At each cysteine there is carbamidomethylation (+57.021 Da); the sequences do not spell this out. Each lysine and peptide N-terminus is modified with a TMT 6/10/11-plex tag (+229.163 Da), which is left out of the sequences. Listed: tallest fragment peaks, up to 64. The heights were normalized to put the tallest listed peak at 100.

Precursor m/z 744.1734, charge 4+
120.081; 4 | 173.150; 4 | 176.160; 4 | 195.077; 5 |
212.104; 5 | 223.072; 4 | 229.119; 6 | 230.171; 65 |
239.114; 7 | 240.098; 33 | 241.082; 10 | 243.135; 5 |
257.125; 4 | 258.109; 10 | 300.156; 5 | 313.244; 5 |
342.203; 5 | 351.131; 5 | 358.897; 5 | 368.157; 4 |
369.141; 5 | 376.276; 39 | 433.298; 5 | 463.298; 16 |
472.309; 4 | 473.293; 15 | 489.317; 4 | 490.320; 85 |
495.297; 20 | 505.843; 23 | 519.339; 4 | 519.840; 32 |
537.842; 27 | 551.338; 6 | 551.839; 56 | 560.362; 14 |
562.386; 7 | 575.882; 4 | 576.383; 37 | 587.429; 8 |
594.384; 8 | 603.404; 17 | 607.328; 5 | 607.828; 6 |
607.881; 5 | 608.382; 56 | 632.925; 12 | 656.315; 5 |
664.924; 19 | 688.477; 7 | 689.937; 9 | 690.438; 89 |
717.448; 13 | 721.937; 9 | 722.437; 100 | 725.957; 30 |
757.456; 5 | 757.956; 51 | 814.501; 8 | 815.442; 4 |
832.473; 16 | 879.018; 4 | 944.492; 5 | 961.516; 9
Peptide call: KTPM(ox)GIILDALEQQEDNINK
Certainty: 99%
Calculated monoisotopic mass: 2972.6461 Da | Cleavages seen: 16 of 19 | From protein: PRA1 family protein 3 (Arl6ip5, Q8R5J9) | Taxon: Mus musculus | Measured neutral mass: 2972.664 Da
Assignments: {"b_9++": 722.437, "y_2": 490.320, "tag ion": 230.171, "b_7++": 608.382, "b_6++": 551.839, "b_10++": 757.956, "y_1": 376.276, "internal EQ-H2O": 240.098, "b_5++": 495.297, "b_8++": 664.924, "y_3": 603.404, "y_5": 832.473, "y_2-NH3": 473.293, "y_4": 717.448, "internal EQ": 258.109, "y_6": 961.516, "b_11++": 814.501, "b_1": 587.429, "b_2": 688.477, "internal LD": 229.119, "internal LDA": 300.156, "internal ILD": 342.203, "internal LE": 243.135, "y_6-NH3": 944.492, "y_5-NH3": 815.442, "internal QQ": 257.125, "b_12++": 879.018, "y_2-H2O": 472.309}

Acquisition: Organism of origin: Mus musculus. The study asks which phosphorylation sites in mouse cortical neurons depend on the kinase SLK. Cultured neurons were transduced with control or shRNA against Slk lentivirus (5 replicates each), TMT10plex-labelled, combined, phospho-enriched and fractionated, so each run holds all conditions mixed. Sample conditions: material: cultured cortical neurons; time: 14-15 days in vitro; medium: Basal Medium Eagle with B-27, FBS, glucose, L-glutamine; extract: phosphopeptide enrichment; mixed conditions: control vector (channels 126-128C) and Slk knockdown shRNA (channels 129N-131). enzyme=trypsin. Instrument used: Q Exactive. Fragmentation used: HCD.